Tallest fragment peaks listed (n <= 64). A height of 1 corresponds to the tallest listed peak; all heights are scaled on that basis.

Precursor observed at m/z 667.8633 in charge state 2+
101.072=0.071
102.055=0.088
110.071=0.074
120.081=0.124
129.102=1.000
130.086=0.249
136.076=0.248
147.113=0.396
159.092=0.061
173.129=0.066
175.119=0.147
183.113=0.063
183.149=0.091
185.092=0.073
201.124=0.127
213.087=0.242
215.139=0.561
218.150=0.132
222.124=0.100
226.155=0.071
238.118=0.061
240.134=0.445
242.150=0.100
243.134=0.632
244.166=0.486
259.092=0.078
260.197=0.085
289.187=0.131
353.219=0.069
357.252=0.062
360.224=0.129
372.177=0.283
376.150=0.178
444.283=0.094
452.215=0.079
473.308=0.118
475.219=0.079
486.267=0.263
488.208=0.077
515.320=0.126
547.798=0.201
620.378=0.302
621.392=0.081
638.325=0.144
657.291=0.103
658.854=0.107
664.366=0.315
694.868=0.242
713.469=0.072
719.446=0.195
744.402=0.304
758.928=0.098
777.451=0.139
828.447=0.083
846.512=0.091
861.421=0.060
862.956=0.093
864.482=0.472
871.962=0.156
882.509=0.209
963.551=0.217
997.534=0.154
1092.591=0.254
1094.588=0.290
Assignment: LQ(deam)EVSLGYSLPK (secure)
Mods: deamidation on Q2
Formula: C61H99N13O20
Precursor mass error: -0.7 ppm
Matched intensity: 48%
Bonds covered: 9 of 11
Neutral mass: 1333.712 Da
Matched peaks:
129.102 y1-18
243.134 b2
215.139 a2
244.166 y2
864.482 y8
147.113 y1
664.366 y6
372.177 b3
1092.591 y10
130.086 y1-17
136.076 Imm-Y
963.551 y9
777.451 y7
658.854 precursor-18^2
444.283 y4
102.055 Imm-E
226.155 y2-18
357.252 y3

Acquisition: Taxon: Maribacter sp. MAR_2009_72. Experimental condition: strain: MAR_2009_72 (DSM 29384); material: cells; medium: HaHa_100V with 0.3 g/L casamino acids; treatment: galactose; dose: 2 g/L; time: harvest at OD600 0.25. Digestion of the proteins employed trypsin. The fragmentation method was HCD, and the measurements were made on Q Exactive HF.